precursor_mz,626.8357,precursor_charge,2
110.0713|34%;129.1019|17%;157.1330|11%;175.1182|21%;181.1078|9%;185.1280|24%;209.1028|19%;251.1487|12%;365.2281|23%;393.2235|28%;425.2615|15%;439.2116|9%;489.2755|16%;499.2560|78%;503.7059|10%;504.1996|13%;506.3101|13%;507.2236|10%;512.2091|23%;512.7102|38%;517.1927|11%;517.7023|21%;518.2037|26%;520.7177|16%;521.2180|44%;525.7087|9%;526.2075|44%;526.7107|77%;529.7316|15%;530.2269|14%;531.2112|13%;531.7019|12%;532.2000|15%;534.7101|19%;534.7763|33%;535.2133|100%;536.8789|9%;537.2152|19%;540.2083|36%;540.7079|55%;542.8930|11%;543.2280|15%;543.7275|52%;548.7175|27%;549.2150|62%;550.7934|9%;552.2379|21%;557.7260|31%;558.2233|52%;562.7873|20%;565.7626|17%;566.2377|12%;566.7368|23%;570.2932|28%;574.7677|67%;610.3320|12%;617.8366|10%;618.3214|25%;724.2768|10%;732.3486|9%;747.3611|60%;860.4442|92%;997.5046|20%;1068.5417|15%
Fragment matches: 110.0713 imm. H, 129.1019 y1-H2O, 157.1330 a2, 185.1280 b2, 365.2281 a4, 393.2235 b4, 489.2755 y4, 499.2560 y8(2+), 506.3101 b5, 534.7763 y9(2+), 570.2932 y10(2+), 618.3214 y5, 747.3611 y6, 860.4442 y7, 997.5046 y8, 1068.5417 y9
Proposed peptide: LAAHLEEERGK [almost certain]
Modifications: none; Elemental formula: C53H89N17O18; Calculated mass: 1251.6571 Da; Mass error: -0.2 ppm; Bond coverage: 7 of 10; Residues the ladder does not order: E8-K11

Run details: Species listed for the study: Mus musculus and Rattus norvegicus. For digestion, trypsin was used.